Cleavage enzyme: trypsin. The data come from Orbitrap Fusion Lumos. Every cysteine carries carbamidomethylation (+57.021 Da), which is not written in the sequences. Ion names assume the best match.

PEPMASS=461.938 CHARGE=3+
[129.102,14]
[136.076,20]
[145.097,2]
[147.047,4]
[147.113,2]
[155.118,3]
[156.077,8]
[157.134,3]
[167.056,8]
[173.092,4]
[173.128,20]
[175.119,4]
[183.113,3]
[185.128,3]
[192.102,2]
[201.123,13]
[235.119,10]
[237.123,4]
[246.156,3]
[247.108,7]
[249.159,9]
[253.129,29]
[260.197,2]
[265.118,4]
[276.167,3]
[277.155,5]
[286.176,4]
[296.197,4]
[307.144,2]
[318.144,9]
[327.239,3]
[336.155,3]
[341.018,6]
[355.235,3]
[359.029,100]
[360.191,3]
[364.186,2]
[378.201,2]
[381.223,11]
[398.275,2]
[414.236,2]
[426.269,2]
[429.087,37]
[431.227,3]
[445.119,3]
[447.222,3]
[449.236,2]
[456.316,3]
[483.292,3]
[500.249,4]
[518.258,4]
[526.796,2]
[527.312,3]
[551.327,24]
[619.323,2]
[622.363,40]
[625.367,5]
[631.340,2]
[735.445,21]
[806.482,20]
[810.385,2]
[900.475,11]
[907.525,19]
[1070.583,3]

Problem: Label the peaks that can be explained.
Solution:
y1 +H 156.077
y2 +P 253.129
y3 +K 381.223
y5 +GI 551.327
y5++ 276.167
y6 +A 622.363
y7 +L 735.445
y8 +A 806.482
y9 +T 907.525
y10 +Y 1070.583
b2 +LS 201.123
y2-H2O 235.119
y10-H2O++ 526.796
b2-H2O 183.113
b3-H2O 296.197
b6-H2O 631.340
a2 173.128
int. TA-CO 145.097
int. AL-CO 157.134
int. TA 173.092
int. AL 185.128
int. YT-CO 237.123
int. YT-H2O 247.108
int. LY-CO 249.159
int. YT 265.118
int. LY 277.155
int. TAL 286.176
int. YTA-H2O 318.144
int. YTA 336.155
int. LYT-H2O 360.191
int. SLY 364.186
int. LYT 378.201
int. LYTA 449.236
imm(Y) 136.076

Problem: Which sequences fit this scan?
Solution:
* LSLYTALAGIKPH: secure, 99%